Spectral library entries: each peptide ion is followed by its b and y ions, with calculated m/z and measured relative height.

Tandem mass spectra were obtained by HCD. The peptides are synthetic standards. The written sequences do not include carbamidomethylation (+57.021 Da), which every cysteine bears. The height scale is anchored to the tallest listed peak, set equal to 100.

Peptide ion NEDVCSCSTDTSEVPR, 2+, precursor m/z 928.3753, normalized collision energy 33
175.119 26 y1+
244.093 78 b2+
272.172 71 y2+
359.120 94 b3+
371.240 22 y3+
458.188 20 b4+
500.283 5 y4+
587.315 16 y5+
618.219 7 b5+
688.362 46 y6+
803.389 22 y7+
904.437 22 y8+
991.469 48 y9+
1151.500 41 y10+
1238.532 88 y11+
1398.562 100 y12+
1497.631 21 y13+
1612.658 17 y14+

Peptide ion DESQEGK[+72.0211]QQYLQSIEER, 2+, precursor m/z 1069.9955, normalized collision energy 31
175.119 39 y1+
245.077 41 b2+
304.162 41 y2+
332.109 16 b3+
433.204 94 y3+
460.167 13 b4+
546.288 23 y4+
589.210 19 b5+
633.320 100 y5+
646.231 13 b6+
747.383 1 y11++
761.379 85 y6+
775.894 1 y12++
840.415 2 y13++
846.348 21 b7+
874.463 55 y7+
904.445 7 y14++
974.406 12 b8+
1012.482 1 y16++
1037.526 60 y8+
1102.465 8 b9+
1165.585 59 y9+
1265.528 4 b10+
1293.643 54 y10+
1378.612 6 b11+
1493.759 10 y11+
1506.671 1 b12+
1550.781 37 y12+
1679.823 17 y13+
1807.882 3 y14+
1894.914 2 y15+

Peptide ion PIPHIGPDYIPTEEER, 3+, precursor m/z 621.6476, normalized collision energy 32
175.119 21 y1+
211.144 6 b2+
304.162 8 y2+
356.711 2 b7++
380.677 47 y6++
414.224 13 b8++
433.204 10 y3+
437.219 2 y7++
445.256 3 b4+
495.756 4 b9++
552.298 1 b10++
558.340 2 b5+
562.247 12 y4+
600.824 1 b11++
615.361 2 b6+
663.294 10 y5+
760.347 100 y6+
778.373 3 y13++
826.899 3 y14++
827.441 9 b8+
873.431 1 y7+
990.504 38 b9+
1036.495 1 y8+
1103.588 7 b10+
1248.574 1 y10+
1305.596 8 y11+
1418.680 1 y12+

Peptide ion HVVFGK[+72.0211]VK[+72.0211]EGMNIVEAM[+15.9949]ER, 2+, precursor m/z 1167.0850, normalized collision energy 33
175.119 21 y1+
237.135 100 b2+
304.162 6 y2+
336.203 46 b3+
483.271 17 b4+
522.234 8 y4+
540.293 7 b5+
651.277 9 y5+
740.409 37 b6+
750.345 13 y6+
839.477 26 b7+
1039.594 15 b8+
1165.534 17 y10+
1168.636 9 b9+
1294.577 16 y11+
1356.698 4 b11+
1470.741 6 b12+
1494.693 21 y12+
1593.761 14 y13+
1793.877 4 y14+
1850.899 13 y15+
1997.967 9 y16+

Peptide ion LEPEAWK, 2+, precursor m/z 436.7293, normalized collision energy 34
147.113 33 y1+
243.134 34 b2+
315.666 48 y5++
333.192 42 y2+
404.229 49 y3+
533.272 32 y4+
630.325 100 y5+
759.367 3 y6+

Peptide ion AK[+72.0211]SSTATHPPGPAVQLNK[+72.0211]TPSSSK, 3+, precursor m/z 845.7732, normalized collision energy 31
147.113 65 y1+
234.145 8 y2+
272.160 71 b2+
303.658 1 y6++
359.193 30 b3+
408.209 3 y4+
505.262 65 y5+
517.280 100 y9++
602.801 2 b12++
606.309 14 y6+
638.320 4 b13++
719.357 15 b7+
743.399 5 y14++
791.925 4 y15++
808.426 9 b16++
856.416 3 b8+
865.447 5 b17++
908.981 8 y17++
920.468 13 y8+
959.505 9 y18++
995.024 2 y19++
1033.552 7 y9+
1089.063 11 y21++
1107.543 1 b11+
1132.579 27 y22++
1151.587 7 b22++
1161.611 6 y10+
1204.596 5 b12+
1260.679 9 y11+
1374.701 10 b14+
1485.791 8 y14+
1502.760 1 b15+
1679.896 8 y16+

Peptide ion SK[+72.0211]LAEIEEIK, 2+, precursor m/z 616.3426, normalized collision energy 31
147.113 42 y1+
260.197 28 y2+
288.155 100 b2+
301.163 2 b5++
357.705 1 b6++
389.239 6 y3+
401.239 32 b3+
422.227 4 b7++
472.277 2 b4+
518.282 14 y4+
601.319 1 b5+
631.366 22 y5+
760.409 9 y6+
831.446 78 y7+
843.446 3 b7+
944.530 56 y8+
972.488 3 b8+
1085.573 10 b9+

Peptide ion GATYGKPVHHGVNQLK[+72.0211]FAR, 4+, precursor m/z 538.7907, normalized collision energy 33
129.066 6 b2+
175.119 21 y1+
197.116 1 y3++
230.114 11 b3+
246.156 12 y2+
297.174 6 y4++
338.177 2 b7++
353.716 3 y5++
393.177 2 b4+
393.224 66 y3+
440.227 4 b13+++
450.198 3 b5+
482.913 1 b14+++
524.770 2 b10++
553.281 6 b11++
578.293 2 b6+
593.341 100 y4+
602.815 7 b12++
621.341 2 y10++
636.336 1 b17+++
659.836 35 b13++
675.346 1 b7+
675.366 1 y17+++
689.871 1 y11++
706.425 16 y5+
723.865 30 b14++
774.414 1 b8+
780.408 12 b15++
787.931 3 y13++
880.489 2 y15++
911.473 8 b9+
948.526 1 y7+
1048.532 3 b10+
1104.616 2 y9+
1204.622 2 b12+
1241.675 1 y10+

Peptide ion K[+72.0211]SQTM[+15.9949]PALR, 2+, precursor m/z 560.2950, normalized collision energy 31
175.119 58 y1+
288.155 37 b2+
288.203 17 y2+
302.168 1 y5++
352.692 4 y6++
359.240 4 y3+
381.179 4 b6++
416.214 26 b3+
416.721 4 y7++
456.293 100 y4+
517.262 22 b4+
603.328 31 y5+
664.297 4 b5+
704.376 80 y6+
832.435 61 y7+
919.467 62 y8+

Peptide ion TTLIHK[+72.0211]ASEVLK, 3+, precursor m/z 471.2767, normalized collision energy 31
147.113 60 y1+
203.103 51 b2+
260.197 27 y2+
288.174 1 y5++
359.265 10 y3+
423.750 2 y7++
462.761 3 b8++
488.308 4 y4+
492.280 100 y8++
548.822 36 y9++
566.330 3 b5+
575.340 20 y5+
605.364 60 y10++
646.377 35 y6+
655.888 40 y11++
766.446 1 b6+
837.483 1 b7+
846.493 35 y7+
983.552 24 y8+
1096.636 4 y9+

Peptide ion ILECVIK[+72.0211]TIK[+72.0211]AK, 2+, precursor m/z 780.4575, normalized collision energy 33
147.113 75 y1+
218.150 35 y2+
227.175 74 b2+
356.218 31 b3+
418.266 72 y3+
632.398 61 y5+
832.514 94 y6+
945.598 100 y7+
1044.666 66 y8+